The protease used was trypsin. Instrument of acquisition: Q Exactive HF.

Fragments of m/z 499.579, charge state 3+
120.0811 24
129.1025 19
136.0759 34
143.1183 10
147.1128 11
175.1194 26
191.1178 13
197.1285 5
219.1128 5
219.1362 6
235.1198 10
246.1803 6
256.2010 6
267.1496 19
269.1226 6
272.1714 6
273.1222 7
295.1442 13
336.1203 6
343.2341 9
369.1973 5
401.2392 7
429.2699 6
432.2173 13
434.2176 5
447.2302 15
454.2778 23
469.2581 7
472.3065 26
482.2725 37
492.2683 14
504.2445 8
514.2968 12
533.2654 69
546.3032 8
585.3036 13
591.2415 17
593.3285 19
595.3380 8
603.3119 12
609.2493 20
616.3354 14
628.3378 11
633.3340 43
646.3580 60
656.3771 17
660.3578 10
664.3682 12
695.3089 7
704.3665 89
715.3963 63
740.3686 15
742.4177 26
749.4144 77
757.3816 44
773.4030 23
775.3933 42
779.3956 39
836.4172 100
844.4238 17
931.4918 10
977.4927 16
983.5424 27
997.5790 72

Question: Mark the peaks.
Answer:
136.0759 Y immonium
175.1194 y1
432.2173 y3
533.2654 y4
591.2415 b5-18
609.2493 b5
628.3378 y5-18
646.3580 y5
757.3816 y6-18
775.3933 y6

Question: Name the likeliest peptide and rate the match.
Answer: DKYDSLELTQER - 99%

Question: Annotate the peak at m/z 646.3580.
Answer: The ion observed at m/z 646.3580 is y5. It represents the last 5 residues (LTQER), charge 1+.

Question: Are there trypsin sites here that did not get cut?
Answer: Yes; the enzyme missed 1, after K2.